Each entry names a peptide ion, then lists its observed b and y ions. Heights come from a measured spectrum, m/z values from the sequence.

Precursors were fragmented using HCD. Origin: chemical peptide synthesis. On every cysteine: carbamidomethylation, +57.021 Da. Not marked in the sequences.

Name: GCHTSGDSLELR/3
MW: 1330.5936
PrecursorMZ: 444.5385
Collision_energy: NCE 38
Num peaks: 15
175.119 577 y1+
178.063 13 b3++
218.059 28 b2+
288.203 799 y2+
355.118 194 b3+
417.246 999 y3+
456.166 109 b4+
530.330 287 y4+
543.198 47 b5+
600.219 63 b6+
617.362 195 y5+
715.246 100 b7+
732.389 26 y6+
789.410 19 y7+
802.278 67 b8+

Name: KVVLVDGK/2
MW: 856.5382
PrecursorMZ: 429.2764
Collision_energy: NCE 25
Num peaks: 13
147.113 108 y1+
204.134 205 y2+
228.171 107 b2+
319.161 321 y3+
327.239 44 b3+
418.230 157 y4+
440.323 38 b4+
531.314 213 y5+
539.392 74 b5+
630.382 999 y6+
654.419 120 b6+
711.440 58 b7+
729.451 630 y7+

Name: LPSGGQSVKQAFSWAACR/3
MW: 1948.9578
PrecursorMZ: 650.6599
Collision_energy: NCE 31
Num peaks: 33
175.119 101 y1+
211.144 218 b2+
298.176 63 b3+
332.155 39 y5++
335.150 57 y2+
355.198 9 b4+
406.187 241 y3+
412.219 11 b5+
477.224 551 y4+
491.769 27 b10++
527.288 49 b11++
600.822 10 b12++
612.801 160 y10++
627.310 42 b7+
644.338 38 b13++
662.335 36 y11++
663.303 511 y5+
705.851 55 y12++
726.378 96 b8+
750.335 836 y6+
769.880 17 y13++
798.391 83 y14++
826.902 321 y15++
854.473 62 b9+
870.418 999 y16++
897.404 559 y7+
918.944 440 y17++
968.441 429 y8+
1053.569 11 b11+
1096.499 340 y9+
1224.594 145 y10+
1323.663 28 y11+
1410.695 33 y12+

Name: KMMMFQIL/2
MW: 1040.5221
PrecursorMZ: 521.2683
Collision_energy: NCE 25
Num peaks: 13
132.102 416 y1+
245.186 317 y2+
260.143 20 b2+
335.150 44 b5++
373.245 30 y3+
391.183 81 b3+
399.179 234 b6++
455.721 29 b7++
520.313 13 y4+
522.224 198 b4+
669.292 277 b5+
797.351 999 b6+
910.435 541 b7+

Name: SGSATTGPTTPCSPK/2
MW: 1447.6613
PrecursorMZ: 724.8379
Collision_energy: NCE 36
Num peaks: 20
145.061 84 b2+
232.093 195 b3+
244.166 173 y2+
303.130 41 b4+
331.198 151 y3+
404.178 41 b5+
444.218 69 y8++
472.729 9 y9++
491.228 43 y4+
505.225 21 b6+
523.253 20 y10++
562.247 8 b7+
588.281 999 y5+
689.329 175 y6+
790.376 70 y7+
887.429 432 y8+
944.451 627 y9+
1045.498 329 y10+
1146.546 139 y11+
1217.583 28 y12+

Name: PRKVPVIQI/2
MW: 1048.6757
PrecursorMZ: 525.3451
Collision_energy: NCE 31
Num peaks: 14
132.102 109 y1+
254.161 54 b2+
260.160 296 y2+
289.692 58 b5++
339.227 311 b6++
373.245 89 y3+
395.769 338 b7++
459.798 494 b8++
481.325 326 b4+
569.366 77 y5+
578.377 28 b5+
677.446 683 b6+
790.530 999 b7+
918.588 127 b8+

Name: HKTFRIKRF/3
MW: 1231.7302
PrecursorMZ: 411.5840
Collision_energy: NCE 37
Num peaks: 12
166.086 76 y1+
266.161 129 b2+
322.187 53 y2+
335.693 30 b5++
360.237 110 y5++
392.235 33 b6++
433.772 56 y6++
450.282 122 y3+
456.282 23 b7++
484.295 499 y7++
548.343 999 y8++
563.366 220 y4+

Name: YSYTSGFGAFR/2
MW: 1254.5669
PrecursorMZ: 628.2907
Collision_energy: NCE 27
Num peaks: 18
175.119 40 y1+
251.103 444 b2+
322.187 64 y2+
371.188 6 y7++
393.224 30 y3+
414.166 48 b3+
421.711 23 y8++
450.246 230 y4+
503.243 145 y9++
515.214 102 b4+
546.759 9 y10++
597.314 155 y5+
602.246 20 b5+
654.336 524 y6+
741.368 996 y7+
842.416 999 y8+
1005.479 685 y9+
1092.511 331 y10+

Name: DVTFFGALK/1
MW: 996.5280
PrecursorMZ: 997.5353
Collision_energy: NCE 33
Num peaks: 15
147.113 191 y1+
215.103 257 b2+
260.197 279 y2+
316.150 738 b3+
331.234 325 y3+
388.255 999 y4+
463.219 240 b4+
535.324 861 y5+
610.287 109 b5+
667.309 270 b6+
682.392 399 y6+
738.346 344 b7+
783.440 336 y7+
851.430 72 b8+
882.508 121 y8+

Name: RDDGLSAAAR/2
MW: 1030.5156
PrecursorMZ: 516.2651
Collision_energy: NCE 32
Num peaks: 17
175.119 719 y1+
272.135 223 b2+
317.193 17 y3+
358.172 22 b7++
387.162 840 b3+
388.230 50 y4+
393.691 31 b8++
475.262 98 y5+
557.268 70 b5+
588.346 25 y6+
644.300 137 b6+
645.368 999 y7+
715.337 303 b7+
760.395 280 y8+
786.374 390 b8+
857.411 361 b9+
875.422 390 y9+